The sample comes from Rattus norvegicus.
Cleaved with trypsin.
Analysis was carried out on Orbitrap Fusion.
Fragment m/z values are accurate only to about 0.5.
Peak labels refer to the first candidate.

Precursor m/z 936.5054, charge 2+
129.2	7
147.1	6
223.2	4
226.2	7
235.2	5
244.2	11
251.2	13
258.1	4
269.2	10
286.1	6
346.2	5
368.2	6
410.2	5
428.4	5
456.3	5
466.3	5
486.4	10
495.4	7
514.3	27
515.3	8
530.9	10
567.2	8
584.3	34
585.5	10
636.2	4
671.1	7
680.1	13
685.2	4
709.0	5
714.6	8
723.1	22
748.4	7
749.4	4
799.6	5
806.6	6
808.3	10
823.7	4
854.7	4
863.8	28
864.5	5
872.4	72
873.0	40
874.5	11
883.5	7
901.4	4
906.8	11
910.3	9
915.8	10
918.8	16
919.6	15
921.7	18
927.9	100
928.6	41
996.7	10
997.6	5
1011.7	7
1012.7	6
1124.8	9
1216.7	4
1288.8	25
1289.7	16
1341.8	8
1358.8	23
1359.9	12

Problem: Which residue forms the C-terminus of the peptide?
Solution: That is lysine (K).

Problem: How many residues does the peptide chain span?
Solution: A total of 16 residues.

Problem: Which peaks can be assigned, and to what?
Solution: 147.1 is y1 +K, 244.2 is y2 +P, 428.4 is y4 +PS, 584.3 is y5 +R, 883.5 is y8 +AID, 996.7 is y9 +L, 1124.8 is y10 +Q, 1358.8 is y12 +PH, 680.1 is y12(2+), 872.4 is y15(2+) +RVE, 286.1 is b2 +ER, 514.3 is b4 +VE, 748.4 is b6 +PH, 530.9 is b9(2+) +QLA, 1288.8 is b11 +ID, 723.1 is b12(2+) +R, 129.2 is y1-H2O, 226.2 is y2-H2O, 410.2 is y4-H2O, 567.2 is y5-NH3, 1341.8 is y12-NH3, 269.2 is b2-NH3, 368.2 is b3-NH3, 258.1 is a2, 486.4 is a4, 927.9 is precursor-H2O(2+), 515.3 is b4 13C, 585.5 is y5 13C, 749.4 is b6 13C, 997.6 is y9 13C, 1289.7 is b11 13C, 1359.9 is y12 13C

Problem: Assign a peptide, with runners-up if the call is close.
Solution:
- ERVEPHQLAIDRPSPK (prob. 99%)

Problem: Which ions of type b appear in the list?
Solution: b2, b4, b6, b9, b11 and b12.